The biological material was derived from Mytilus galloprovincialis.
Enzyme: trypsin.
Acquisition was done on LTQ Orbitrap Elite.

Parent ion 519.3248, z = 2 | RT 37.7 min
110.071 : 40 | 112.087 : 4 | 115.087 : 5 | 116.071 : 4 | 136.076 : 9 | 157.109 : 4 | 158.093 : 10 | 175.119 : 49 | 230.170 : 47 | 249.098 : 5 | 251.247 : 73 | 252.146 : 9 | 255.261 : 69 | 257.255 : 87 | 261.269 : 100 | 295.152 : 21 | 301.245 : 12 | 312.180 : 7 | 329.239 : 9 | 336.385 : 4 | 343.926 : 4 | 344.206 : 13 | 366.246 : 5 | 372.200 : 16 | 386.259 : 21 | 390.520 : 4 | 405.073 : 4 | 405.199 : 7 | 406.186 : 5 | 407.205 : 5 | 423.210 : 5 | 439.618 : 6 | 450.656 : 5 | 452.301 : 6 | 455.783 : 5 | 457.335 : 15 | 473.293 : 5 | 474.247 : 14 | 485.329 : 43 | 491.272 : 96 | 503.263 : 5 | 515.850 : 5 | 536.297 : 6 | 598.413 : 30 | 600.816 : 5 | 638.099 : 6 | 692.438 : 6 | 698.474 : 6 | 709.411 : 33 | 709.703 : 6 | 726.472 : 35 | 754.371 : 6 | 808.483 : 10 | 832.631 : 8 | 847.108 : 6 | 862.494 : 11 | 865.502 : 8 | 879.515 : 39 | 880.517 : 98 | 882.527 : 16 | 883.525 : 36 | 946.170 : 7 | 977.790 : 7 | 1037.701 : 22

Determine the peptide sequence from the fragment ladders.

Neutral precursor mass: 1036.635 Da, from m/z 519.3248 at charge 2+.

y series (read from the C-terminus; start 19.018, water plus a proton):
y1 175.119: +156.101 = R
y2 312.180: +137.061 = H
y ion 709.411: +397.231 = unidentified residues
The gap from the last y ion to the whole peptide (MH+) is 328.23, which corresponds to V with the terminal +229.16

The b-ion series, read from the N-terminus, with a start of 1.007 (one proton):
b1 329.239: +328.232 = V with the terminal +229.16
b2 386.259: +57.020 = G
b3 485.329: +99.070 = V
b4 598.413: +113.084 = L/I
b5 726.472: +128.059 = Q
Step from the final b ion to the whole peptide (MH+ - H2O): 293.16 = perhaps H + R (order unknown)

Spectrum assigned to (tmt)-VGVIQHR (calc. 1036.634 Da). The ladders do not distinguish L from I.

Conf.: almost certain, 98%
Peak annotations: y1 (175.12), tag ion (230.17), b3 (485.33), imm. H (110.07), b5 (726.47), y6 (709.41), b4 (598.41), b2 (386.26), y2-NH3 (295.15), a3 (457.34), a1 (301.25), y1-NH3 (158.09), b1 (329.24), y2 (312.18), y4-NH3 (536.30), a5 (698.47), y3-NH3 (423.21), imm. R-NH3 (112.09), y1-H2O (157.11)